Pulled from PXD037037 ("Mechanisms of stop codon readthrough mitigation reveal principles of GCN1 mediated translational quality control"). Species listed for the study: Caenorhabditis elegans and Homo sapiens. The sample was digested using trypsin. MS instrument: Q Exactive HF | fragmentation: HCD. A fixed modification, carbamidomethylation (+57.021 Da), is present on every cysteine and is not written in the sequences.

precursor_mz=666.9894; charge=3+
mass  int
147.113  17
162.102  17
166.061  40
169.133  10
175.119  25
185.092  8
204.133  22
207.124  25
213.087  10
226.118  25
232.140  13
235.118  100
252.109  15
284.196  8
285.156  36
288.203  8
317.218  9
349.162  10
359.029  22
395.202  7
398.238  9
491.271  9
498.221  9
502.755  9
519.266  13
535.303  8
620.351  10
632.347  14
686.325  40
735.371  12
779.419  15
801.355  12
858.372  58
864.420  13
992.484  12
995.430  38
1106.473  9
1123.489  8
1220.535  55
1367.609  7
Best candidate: PHNGLLFPQHGDYQYGR
Chance of being right: 0.99
Runners-up: none close
Error: -1.6 ppm
Matched intensity: 71%
Bonds covered: 13 of 16
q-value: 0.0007
From protein: Solute carrier family 35 member E1 (SLC35E1, Q96K37)
Protein positions: 368-384
Species: Homo sapiens
Measured neutral mass: 1997.946 Da
Annotated peaks: 175.119 y1 | 232.140 y2 | 395.202 y3 | 686.325 y5 | 801.355 y6 | 858.372 y7 | 995.430 y8 | 498.221 y8²⁺ | 1123.489 y9 | 1220.535 y10 | 1367.609 y11 | 235.118 b2 | 349.162 b3 | 519.266 b5 | 632.347 b6 | 779.419 b7 | 1106.473 y9-NH3 | 207.124 a2 | 491.271 a5 | 226.118 internal PQ | 252.109 internal HN | 284.196 internal GLL | 285.156 internal NGL | 398.238 internal NGLL